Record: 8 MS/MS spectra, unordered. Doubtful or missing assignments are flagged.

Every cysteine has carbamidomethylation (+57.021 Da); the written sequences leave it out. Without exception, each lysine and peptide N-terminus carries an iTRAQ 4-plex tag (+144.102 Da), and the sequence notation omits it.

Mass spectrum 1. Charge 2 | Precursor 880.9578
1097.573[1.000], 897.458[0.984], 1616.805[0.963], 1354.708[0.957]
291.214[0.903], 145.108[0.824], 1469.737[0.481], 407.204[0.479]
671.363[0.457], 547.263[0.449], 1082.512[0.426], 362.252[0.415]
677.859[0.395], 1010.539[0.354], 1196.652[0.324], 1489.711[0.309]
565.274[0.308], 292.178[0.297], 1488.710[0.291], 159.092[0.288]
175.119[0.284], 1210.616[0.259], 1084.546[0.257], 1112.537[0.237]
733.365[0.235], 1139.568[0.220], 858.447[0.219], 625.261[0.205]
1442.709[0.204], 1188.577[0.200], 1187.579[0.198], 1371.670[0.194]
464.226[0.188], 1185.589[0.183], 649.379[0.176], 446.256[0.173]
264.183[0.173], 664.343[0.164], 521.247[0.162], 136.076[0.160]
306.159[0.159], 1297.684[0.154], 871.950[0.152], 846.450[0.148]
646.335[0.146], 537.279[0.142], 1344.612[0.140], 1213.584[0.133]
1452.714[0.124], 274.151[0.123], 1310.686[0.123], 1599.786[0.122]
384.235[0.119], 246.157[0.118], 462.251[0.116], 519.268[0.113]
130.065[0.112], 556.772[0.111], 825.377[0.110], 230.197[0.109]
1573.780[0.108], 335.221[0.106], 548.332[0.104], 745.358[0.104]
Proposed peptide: FDGTVSIPETWAK with a sodium ion in place of a proton (+21.982 Da); the site is not settled, probability 90%
Source protein: Tektin-5 (Tekt5, G5E8A8)
Peak annotations: 291.214 = y1 | 362.252 = y2 | 548.332 = y3 | 649.379 = y4 | 897.458 = y6 | 1010.539 = y7 | 1097.573 = y8 | 1196.652 = y9 | 1297.684 = y10 | 1354.708 = y11 | 677.859 = y11^2 | 1469.737 = y12 | 292.178 = b1 | 407.204 = b2 | 464.226 = b3 | 565.274 = b4 | 664.343 = b5 | 1112.537 = b9 | 1213.584 = b10 | 547.263 = b4-18 | 646.335 = b5-18 | 733.365 = b6-18 | 846.450 = b7-18 | 264.183 = a1 | 537.279 = a4 | 1084.546 = a9 | 1185.589 = a10 | 871.950 = parent-18^2 | 159.092 = immonium W | 145.108 = whole tag

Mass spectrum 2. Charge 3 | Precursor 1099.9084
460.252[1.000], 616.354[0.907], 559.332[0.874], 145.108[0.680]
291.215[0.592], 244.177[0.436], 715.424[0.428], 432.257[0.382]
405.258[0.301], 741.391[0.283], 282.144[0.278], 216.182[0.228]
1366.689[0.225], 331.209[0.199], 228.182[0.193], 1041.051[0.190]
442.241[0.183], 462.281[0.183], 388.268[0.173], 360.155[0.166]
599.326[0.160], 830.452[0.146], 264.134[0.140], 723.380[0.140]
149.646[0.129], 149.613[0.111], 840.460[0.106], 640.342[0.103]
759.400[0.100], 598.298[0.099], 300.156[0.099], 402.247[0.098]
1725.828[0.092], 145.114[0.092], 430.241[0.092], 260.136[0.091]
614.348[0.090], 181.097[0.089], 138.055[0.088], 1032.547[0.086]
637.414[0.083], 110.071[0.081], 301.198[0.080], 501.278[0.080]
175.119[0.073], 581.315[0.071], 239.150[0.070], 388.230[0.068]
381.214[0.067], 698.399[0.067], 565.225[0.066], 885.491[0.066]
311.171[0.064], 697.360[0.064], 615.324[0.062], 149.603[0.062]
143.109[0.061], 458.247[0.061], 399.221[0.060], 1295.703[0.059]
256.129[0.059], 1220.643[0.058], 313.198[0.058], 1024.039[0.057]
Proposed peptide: VSEPTTVPFDVRPGGVVHSFSQDVGPGNK, probability 90%
Molecular formula: C141[13C]6H229N39[15N]2O45 | Bond coverage: 13 of 28 | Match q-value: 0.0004 | Source protein: Myeloid-derived growth factor (Mydgf, Q9CPT4) | Order not shown by the fragments: P4-T6, P8-D10, V11-Q22
Peak annotations: 291.215 = y1 | 405.258 = y2 | 462.281 = y3 | 559.332 = y4 | 616.354 = y5 | 715.424 = y6 | 830.452 = y7 | 1041.051 = y19^2 | 1220.643 = y22^2 | 244.177 = b1 | 331.209 = b2 | 460.252 = b3 | 759.400 = b6 | 388.230 = y2-17 | 599.326 = y5-17 | 698.399 = y6-17 | 1032.547 = y19-17^2 | 313.198 = b2-18 | 442.241 = b3-18 | 640.342 = b5-18 | 741.391 = b6-18 | 840.460 = b7-18 | 216.182 = a1 | 432.257 = a3 | 282.144 = PTT-18 internal | 300.156 = PTT internal | 311.171 = PGGV internal | 360.155 = PFD internal | 399.221 = PTTV internal | 615.324 = PFDVR internal | 110.071 = immonium H | 145.108 = whole tag

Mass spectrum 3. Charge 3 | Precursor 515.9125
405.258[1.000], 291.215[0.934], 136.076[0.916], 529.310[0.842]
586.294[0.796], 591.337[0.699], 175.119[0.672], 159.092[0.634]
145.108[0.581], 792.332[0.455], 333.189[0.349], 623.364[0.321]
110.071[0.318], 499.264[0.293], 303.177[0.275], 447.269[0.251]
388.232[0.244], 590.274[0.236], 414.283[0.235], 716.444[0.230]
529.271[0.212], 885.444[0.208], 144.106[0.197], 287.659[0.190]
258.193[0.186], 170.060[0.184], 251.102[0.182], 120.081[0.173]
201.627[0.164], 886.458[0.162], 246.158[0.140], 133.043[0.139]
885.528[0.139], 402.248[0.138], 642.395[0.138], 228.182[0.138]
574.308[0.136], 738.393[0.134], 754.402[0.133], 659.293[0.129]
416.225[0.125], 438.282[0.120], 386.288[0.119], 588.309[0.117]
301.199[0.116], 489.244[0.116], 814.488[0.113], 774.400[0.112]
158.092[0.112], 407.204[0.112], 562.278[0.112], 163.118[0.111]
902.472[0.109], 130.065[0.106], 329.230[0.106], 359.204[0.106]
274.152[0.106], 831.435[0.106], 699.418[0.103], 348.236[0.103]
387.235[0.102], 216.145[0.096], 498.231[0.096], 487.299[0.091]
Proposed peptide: TSPCSN(deam)YWNK, probability 99%
Molecular formula: C62[13C]6H100N16[15N]2O21S | Bond coverage: 7 of 9 | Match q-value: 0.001 | Source protein: Sperm microtubule inner protein 6 (SPMIP6, Q2MH31) | Order not shown by the fragments: P3-C4, S5-N6
Peak annotations: 291.215 = y1 | 405.258 = y2 | 591.337 = y3 | 754.402 = y4 | 246.158 = b1 | 333.189 = b2 | 590.274 = b4 | 792.332 = b6 | 388.232 = y2-17 | 574.308 = y3-17 | 287.659 = y3-17^2 | 659.293 = b5-18 | 402.248 = a3 | 562.278 = a4 | 133.043 = immonium C(cam) | 136.076 = immonium Y | 159.092 = immonium W | 145.108 = whole tag

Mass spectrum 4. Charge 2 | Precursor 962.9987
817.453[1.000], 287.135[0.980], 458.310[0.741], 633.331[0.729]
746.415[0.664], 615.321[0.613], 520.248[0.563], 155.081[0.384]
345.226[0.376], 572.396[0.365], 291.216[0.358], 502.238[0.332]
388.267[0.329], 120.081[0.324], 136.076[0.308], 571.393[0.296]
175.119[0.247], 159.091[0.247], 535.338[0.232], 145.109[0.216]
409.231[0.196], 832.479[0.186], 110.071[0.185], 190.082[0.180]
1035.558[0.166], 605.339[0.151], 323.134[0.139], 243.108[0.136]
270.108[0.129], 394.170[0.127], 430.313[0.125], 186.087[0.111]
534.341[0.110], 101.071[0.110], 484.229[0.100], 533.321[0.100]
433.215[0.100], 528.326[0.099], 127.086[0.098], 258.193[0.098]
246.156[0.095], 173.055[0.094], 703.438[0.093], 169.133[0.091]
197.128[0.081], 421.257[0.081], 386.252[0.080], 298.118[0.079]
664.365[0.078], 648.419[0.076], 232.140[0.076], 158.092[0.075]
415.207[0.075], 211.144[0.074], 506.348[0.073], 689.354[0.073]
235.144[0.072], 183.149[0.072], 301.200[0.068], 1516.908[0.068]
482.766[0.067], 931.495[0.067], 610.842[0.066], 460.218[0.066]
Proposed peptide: NSSSIIAFAVGGQYVPGN, probability 90%
Molecular formula: C83[13C]3H133N22[15N]O27 | Bond coverage: 8 of 17 | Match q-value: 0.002 | Order not shown by the fragments: N1-S3, F8-A9, V10-V15, G17-N18
Peak annotations: 190.082 = y2 | 287.135 = y3 | 433.215 = b3 | 520.248 = b4 | 633.331 = b5 | 746.415 = b6 | 817.453 = b7 | 1035.558 = b9 | 173.055 = y2-17 | 270.108 = y3-17 | 415.207 = b3-18 | 502.238 = b4-18 | 615.321 = b5-18 | 605.339 = a5 | 127.086 = PG-28 internal | 155.081 = PG internal | 158.092 = GQ-28 internal | 169.133 = VP-28 internal | 186.087 = GQ internal | 197.128 = VP internal | 243.108 = GGQ internal | 101.071 = immonium Q | 120.081 = immonium F | 136.076 = immonium Y | 145.109 = whole tag

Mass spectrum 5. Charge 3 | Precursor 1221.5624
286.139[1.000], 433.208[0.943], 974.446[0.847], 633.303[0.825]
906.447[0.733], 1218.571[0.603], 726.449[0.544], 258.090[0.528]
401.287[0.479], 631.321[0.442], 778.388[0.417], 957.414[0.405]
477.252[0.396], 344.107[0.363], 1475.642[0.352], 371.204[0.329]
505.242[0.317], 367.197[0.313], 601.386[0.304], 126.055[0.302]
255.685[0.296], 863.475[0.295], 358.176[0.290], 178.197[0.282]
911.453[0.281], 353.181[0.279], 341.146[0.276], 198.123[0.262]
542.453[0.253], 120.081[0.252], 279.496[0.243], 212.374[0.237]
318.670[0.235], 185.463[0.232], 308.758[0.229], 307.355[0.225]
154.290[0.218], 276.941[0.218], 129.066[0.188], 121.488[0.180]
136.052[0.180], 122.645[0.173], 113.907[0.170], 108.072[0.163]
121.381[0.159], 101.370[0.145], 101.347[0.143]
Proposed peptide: EPPYFQPPTAPLPQN(deam)GCFPCPFPCQAQQSR selected as M+1, probability 55%
Peak annotations: 974.446 = y8 | 1218.571 = y10 | 1475.642 = y12 | 371.204 = b2 | 631.321 = b4 | 778.388 = b5 | 906.447 = b6 | 957.414 = y8-17 | 341.146 = PQN(deam) internal | 358.176 = PPY internal | 367.197 = PPTA internal | 505.242 = PPYF internal | 633.303 = PPYFQ internal | 120.081 = immonium F

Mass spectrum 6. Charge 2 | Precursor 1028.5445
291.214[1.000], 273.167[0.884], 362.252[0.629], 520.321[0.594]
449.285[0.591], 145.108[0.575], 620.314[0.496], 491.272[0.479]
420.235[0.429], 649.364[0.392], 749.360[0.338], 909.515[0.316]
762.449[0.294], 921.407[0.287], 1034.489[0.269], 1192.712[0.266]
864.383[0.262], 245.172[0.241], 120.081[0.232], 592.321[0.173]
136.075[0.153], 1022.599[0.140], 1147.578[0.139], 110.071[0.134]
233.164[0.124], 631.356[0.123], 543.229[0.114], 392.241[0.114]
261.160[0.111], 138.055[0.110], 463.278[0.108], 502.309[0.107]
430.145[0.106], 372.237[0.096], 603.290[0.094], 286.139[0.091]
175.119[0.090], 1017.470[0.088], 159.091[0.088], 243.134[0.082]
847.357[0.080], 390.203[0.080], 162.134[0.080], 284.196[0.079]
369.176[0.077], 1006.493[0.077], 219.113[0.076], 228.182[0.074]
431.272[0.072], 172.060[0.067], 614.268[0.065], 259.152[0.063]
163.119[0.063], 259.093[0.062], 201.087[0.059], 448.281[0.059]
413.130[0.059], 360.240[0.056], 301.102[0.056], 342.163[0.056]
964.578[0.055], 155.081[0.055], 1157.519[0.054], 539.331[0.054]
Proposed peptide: QFAEEN(deam)GLLFLEASAK, probability 99%
Molecular formula: C88[13C]6H146N20[15N]2O29 | Bond coverage: 15 of 15 | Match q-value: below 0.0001 | Source protein: Ras-related protein Rab-14 (Rab14, Q91V41) | Order not shown by the fragments: none
Peak annotations: 291.214 = y1 | 362.252 = y2 | 449.285 = y3 | 520.321 = y4 | 649.364 = y5 | 762.449 = y6 | 909.515 = y7 | 1022.599 = y8 | 1192.712 = y10 | 273.167 = b1 | 420.235 = b2 | 491.272 = b3 | 620.314 = b4 | 749.360 = b5 | 864.383 = b6 | 921.407 = b7 | 1034.489 = b8 | 1147.578 = b9 | 431.272 = y3-18 | 502.309 = y4-18 | 631.356 = y5-18 | 603.290 = b4-17 | 847.357 = b6-17 | 1017.470 = b8-17 | 245.172 = a1 | 392.241 = a2 | 463.278 = a3 | 592.321 = a4 | 1006.493 = a8 | 201.087 = AE internal | 219.113 = FA internal | 233.164 = LF-28 internal | 243.134 = LE internal | 259.093 = EE internal | 261.160 = LF internal | 284.196 = GLL internal | 286.139 = N(deam)GL internal | 390.203 = FLE internal | 120.081 = immonium F | 145.108 = whole tag

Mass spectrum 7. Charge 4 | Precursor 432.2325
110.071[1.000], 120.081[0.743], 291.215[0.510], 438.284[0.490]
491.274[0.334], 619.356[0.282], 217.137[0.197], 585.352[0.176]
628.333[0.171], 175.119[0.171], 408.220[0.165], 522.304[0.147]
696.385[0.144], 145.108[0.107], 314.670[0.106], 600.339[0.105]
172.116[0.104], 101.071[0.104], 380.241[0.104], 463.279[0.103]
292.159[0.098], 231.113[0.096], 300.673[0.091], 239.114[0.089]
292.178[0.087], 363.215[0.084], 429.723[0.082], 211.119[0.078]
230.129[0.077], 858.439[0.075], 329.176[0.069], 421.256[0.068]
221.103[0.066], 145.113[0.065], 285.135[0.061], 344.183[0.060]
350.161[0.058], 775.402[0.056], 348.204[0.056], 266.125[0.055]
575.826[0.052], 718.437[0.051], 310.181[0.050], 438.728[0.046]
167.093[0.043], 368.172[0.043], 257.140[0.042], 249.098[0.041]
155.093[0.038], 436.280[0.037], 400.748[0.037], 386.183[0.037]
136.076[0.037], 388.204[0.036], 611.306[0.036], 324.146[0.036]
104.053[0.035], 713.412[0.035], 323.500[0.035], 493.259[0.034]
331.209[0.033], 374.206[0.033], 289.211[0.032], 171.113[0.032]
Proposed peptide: FAQHFTHQFFK, probability 99%
Molecular formula: C79[13C]6H116N20[15N]2O17 | Bond coverage: 10 of 10 | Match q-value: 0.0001 | Order not shown by the fragments: none
Peak annotations: 291.215 = y1 | 438.284 = y2 | 585.352 = y3 | 713.412 = y4 | 292.178 = b1 | 363.215 = b2 | 491.274 = b3 | 628.333 = b4 | 314.670 = b4^2 | 775.402 = b5 | 388.204 = b5^2 | 438.728 = b6^2 | 421.256 = y2-17 | 696.385 = y4-17 | 611.306 = b4-17 | 858.439 = b6-18 | 429.723 = b6-18^2 | 463.279 = a3 | 600.339 = a4 | 211.119 = TH-28 internal | 221.103 = TH-18 internal | 239.114 = TH internal | 257.140 = HF-28 internal | 266.125 = QH internal | 285.135 = HF internal | 368.172 = HFT-18 internal | 386.183 = HFT internal | 101.071 = immonium Q | 110.071 = immonium H | 120.081 = immonium F | 145.108 = whole tag

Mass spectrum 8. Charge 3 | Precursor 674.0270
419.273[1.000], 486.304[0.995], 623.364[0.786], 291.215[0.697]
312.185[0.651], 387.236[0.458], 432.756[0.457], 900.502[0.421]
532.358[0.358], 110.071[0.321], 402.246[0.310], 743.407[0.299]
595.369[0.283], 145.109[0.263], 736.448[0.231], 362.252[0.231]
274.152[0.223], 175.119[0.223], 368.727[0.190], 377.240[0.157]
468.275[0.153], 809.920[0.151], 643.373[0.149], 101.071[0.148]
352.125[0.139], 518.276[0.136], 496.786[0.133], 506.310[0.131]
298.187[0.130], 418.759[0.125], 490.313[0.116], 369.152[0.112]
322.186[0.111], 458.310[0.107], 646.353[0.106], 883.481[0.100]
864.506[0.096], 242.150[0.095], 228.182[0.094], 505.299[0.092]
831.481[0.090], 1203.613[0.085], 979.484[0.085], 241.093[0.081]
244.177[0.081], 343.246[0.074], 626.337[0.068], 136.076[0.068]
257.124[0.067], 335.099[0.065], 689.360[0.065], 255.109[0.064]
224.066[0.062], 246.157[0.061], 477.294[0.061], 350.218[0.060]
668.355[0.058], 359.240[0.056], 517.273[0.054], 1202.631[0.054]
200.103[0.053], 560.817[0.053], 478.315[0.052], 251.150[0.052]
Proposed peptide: RNLDIERPTYTN(deam)LNR, probability 70%
Peak annotations: 175.119 = y1 | 402.246 = y3 | 517.273 = y4 | 979.484 = y8 | 689.360 = y11^2 | 322.186 = b4^2 | 809.920 = b12^2 | 626.337 = b4-17 | 560.817 = b8-18^2 | 743.407 = b11-18^2 | 668.355 = parent-17^3 | 136.076 = immonium Y | 145.109 = whole tag

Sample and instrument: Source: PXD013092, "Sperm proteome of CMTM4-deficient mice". The sample was taken from Mus musculus. The sample: material: sperm; itraq mix: Cmtm4 knockout and wild type. Proteins were cut into peptides with trypsin. Spectra were acquired on Q Exactive.